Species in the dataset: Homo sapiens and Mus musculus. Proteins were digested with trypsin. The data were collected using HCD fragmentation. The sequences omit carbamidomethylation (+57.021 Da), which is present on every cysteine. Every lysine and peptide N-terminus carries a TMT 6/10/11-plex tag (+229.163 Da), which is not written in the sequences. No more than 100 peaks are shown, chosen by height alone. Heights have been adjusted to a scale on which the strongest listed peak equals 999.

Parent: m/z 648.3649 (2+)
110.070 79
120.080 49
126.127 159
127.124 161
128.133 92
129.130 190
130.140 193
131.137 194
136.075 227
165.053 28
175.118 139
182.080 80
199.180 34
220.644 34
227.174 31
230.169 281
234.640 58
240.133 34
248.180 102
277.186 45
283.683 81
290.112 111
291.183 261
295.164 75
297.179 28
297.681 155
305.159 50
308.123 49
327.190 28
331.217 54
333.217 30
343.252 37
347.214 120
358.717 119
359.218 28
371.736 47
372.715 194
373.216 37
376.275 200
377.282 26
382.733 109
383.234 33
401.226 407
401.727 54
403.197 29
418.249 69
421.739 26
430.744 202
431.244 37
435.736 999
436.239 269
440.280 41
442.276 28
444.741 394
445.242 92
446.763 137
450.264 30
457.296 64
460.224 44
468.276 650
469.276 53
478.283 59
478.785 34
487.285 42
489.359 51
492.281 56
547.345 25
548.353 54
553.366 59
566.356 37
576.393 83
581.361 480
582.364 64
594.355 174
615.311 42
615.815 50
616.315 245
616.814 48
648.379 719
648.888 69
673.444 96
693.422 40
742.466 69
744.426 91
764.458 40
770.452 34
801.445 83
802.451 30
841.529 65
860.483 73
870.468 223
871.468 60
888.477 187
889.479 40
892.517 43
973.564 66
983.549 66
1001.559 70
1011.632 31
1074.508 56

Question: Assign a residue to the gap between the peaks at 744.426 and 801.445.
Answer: A gap of 57.019 fits glycine (G), residue mass 57.021.

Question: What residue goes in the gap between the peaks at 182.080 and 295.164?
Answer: Between the peaks lies a gap of 113.084, matching leucine or isoleucine (L/I), for which the residue mass is 113.084.

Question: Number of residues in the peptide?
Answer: 9 amino acid residues.

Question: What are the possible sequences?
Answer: THLYGSLLY
Estimated confidence: 99%
Not ruled out: n/a

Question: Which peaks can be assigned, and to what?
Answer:
110.070	immonium H
126.127	reporter
127.124	reporter
128.133	reporter
129.130	reporter
130.140	reporter
131.137	reporter
136.075	immonium Y
182.080	y1
199.180	int LL-CO
227.174	int LL
230.169	whole tag
290.112	int YGS-H2O
295.164	y2
308.123	int YGS
331.217	b1
372.715	b4 2+
373.216	b4 2+ isotope
401.226	b5 2+
401.727	b5 2+ isotope
435.736	b6-H2O 2+
436.239	b6-H2O 2+ isotope
440.280	a2
444.741	b6 2+
445.242	b6 2+ isotope
450.264	b2-H2O
468.276	b2
469.276	b2 isotope
492.281	b7-H2O 2+
553.366	a3
581.361	b3
582.364	b3 isotope
744.426	b4
801.445	b5
802.451	b5 isotope
860.483	a6
870.468	b6-H2O
871.468	b6-H2O isotope
888.477	b6
889.479	b6 isotope
973.564	a7
983.549	b7-H2O
1001.559	b7

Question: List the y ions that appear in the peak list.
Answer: y1 and y2.

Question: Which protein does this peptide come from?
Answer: Nuclear pore complex protein Nup205 (NUP205, Q92621, Homo sapiens), residues 1419 to 1427; it is shared, with other genes numbering 1.